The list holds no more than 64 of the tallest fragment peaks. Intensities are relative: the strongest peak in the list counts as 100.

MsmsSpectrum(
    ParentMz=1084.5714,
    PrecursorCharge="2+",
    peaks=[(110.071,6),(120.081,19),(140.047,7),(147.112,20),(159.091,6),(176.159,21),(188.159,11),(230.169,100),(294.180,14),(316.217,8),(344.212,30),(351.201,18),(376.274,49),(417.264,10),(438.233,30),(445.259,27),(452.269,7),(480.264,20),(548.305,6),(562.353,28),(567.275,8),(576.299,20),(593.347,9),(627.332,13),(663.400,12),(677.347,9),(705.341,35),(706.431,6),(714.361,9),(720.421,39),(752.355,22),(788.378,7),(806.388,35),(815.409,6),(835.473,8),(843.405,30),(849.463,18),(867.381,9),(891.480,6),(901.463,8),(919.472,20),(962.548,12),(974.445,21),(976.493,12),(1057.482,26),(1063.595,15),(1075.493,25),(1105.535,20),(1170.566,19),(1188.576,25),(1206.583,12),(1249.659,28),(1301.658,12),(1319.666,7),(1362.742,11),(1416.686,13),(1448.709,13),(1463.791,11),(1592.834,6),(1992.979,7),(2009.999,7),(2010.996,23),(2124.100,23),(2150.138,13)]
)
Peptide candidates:
1. [TMT6plex]-YSLIQ[Deamidated]VGDTPSVELNFR	very weak
Precursor neutral mass: 2167.128 Da
Matched peaks:
m/z 480.264: b2
m/z 593.347: b3
m/z 706.431: b4
m/z 835.473: b5
m/z 452.269: a2
m/z 120.081: immonium F
m/z 230.169: intact tag

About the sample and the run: Species sampled: Nematostella vectensis. The sample: material: decellularized mesoglea (extracellular matrix). Digestion enzyme: trypsin. Run on Q Exactive.